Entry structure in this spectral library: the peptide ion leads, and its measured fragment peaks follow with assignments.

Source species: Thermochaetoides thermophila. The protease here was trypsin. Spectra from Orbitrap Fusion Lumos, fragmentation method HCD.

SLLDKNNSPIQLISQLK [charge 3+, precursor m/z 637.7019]
183.149	260	PI-CO internal
188.070	84	?
197.128	50	?
199.180	67	LL-CO internal
201.123	719	b2
205.097	44	?
211.144	120	PI internal
214.155	56	IQ-CO internal
216.098	122	SQ internal
226.118	48	?
227.175	60	LL internal
229.118	33	LD internal
242.150	102	IQ internal
244.129	70	DK internal
260.197	162	y2
311.171	65	ISQ-H2O internal
314.207	99	b3
329.182	129	ISQ internal
338.208	48	?
339.202	195	PIQ internal
355.234	57	IQL internal
370.245	47	y3-H2O
371.229	60	y3-NH3
388.255	109	y3
393.211	36	b7^2
406.255	190	y7-H2O^2
414.217	38	?
419.210	63	?
424.255	46	?
427.194	34	?
427.722	133	b8-H2O^2
428.219	62	?
429.235	54	b4
436.727	139	b8^2
442.266	81	QLIS internal
444.220	44	KNNS internal
452.287	69	PIQL internal
462.743	35	?
467.736	49	?
471.257	70	LDKN internal
475.287	770	y4
476.248	85	b9-H2O^2
476.742	107	b9-NH3^2
485.253	110	b9^2
502.265	45	?
511.816	49	y9-NH3^2
520.329	127	y9^2
527.798	33	?
542.220	48	?
555.350	35	?
559.247	78	?
585.298	80	?
588.371	799	y5
597.314	56	b11-NH3^2
605.825	48	b11^2
627.309	50	?
653.360	46	b6-H2O
654.321	86	?
655.309	75	?
656.303	46	?
662.366	47	b12^2
671.371	71	b6
672.330	194	?
683.408	40	?
701.455	854	y6
741.391	46	?
741.934	82	y13^2
751.371	52	?
752.359	64	?
769.383	140	?
782.415	46	?
785.414	166	b7
790.937	52	y14-NH3^2
799.448	124	y14^2
811.502	126	y7-H2O
812.488	493	y7-NH3
829.513	999	y7
837.416	51	?
846.984	42	y15-H2O^2
847.481	90	y15-NH3^2
854.436	251	b8-H2O
855.429	165	?
855.989	345	y15^2
872.446	455	b8
882.465	70	?
897.441	71	?
899.487	54	?
942.596	219	y8
993.500	42	?
1010.525	128	?
1022.624	52	y9-NH3
1039.649	551	y9
1064.574	32	b10-H2O
1065.559	67	b10-NH3
1082.582	157	b10
1123.607	36	?
1126.679	89	y10
1210.637	47	b11
1240.722	64	y11
1354.768	62	y12
Chance of being right: 99%